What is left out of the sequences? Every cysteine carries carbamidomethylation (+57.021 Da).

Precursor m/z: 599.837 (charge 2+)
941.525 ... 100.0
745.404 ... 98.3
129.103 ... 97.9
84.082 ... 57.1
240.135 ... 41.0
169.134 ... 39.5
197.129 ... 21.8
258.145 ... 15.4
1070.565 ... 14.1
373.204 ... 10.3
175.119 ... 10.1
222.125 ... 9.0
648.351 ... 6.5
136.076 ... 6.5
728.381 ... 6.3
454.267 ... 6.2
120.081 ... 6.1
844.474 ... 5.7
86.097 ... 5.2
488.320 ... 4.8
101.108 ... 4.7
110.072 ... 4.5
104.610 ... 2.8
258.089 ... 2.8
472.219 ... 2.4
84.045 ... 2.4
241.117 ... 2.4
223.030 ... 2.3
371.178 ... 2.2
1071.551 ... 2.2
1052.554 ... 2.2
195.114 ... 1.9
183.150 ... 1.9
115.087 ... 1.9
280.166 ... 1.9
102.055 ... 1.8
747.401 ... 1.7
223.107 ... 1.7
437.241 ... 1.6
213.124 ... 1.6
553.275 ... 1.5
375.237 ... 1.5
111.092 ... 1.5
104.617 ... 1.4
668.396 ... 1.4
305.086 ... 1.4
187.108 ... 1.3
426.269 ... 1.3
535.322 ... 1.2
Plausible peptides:
1. KEPVPCLTVR, confident, 99%
Chemical formula: C52H91N15O15S
Monoisotopic mass: 1197.6540 Da
Source protein: Metallo-beta-lactamase domain-containing protein (SMACR_07748, A0A8S8ZKY6)
Location: 296-305
Ion assignments:
84.045: imm. E-H2O
84.082: imm. K-NH3
86.097: imm. L/I
101.108: a1
102.055: imm. E
169.134: int. PV-CO
175.119: y1
197.129: int. PV
240.135: b2-H2O
241.117: b2-NH3
258.089: int. PC
258.145: b2
371.178: int. PCL
373.204: y6++
375.237: y3
426.269: a4
437.241: b4-NH3
454.267: b4
488.320: y4
648.351: y5
728.381: y6-NH3
745.404: y6
844.474: y7
941.525: y8
1052.554: y9-H2O
1070.565: y9

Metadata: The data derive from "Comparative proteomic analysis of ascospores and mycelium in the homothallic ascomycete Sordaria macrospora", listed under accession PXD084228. Sample species: Sordaria macrospora. Protease: trypsin. The peptide ions were fragmented by HCD; the mass spectrometer was Q Exactive HF.